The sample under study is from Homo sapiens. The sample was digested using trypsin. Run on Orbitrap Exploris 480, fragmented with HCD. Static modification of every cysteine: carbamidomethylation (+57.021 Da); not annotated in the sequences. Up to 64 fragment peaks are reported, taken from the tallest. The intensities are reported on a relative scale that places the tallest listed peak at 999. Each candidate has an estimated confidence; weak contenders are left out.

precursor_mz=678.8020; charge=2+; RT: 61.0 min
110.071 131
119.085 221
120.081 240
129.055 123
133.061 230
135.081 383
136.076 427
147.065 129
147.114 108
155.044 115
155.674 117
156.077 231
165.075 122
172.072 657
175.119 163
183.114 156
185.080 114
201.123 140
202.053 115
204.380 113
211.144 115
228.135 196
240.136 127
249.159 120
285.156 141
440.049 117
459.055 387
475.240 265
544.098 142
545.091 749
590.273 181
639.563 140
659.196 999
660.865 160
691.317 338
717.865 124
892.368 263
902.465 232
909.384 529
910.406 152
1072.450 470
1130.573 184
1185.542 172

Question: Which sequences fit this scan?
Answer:
1) GNLYW[Dioxidation]TDWNR (90%)

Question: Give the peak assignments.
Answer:
136.08,imm(Y)
155.04,b2-NH3
172.07,b2
175.12,y1
285.16,b3
475.24,y3
590.27,y4
691.32,y5
892.37,y6-NH3
909.38,y6
1072.45,y7
1185.54,y8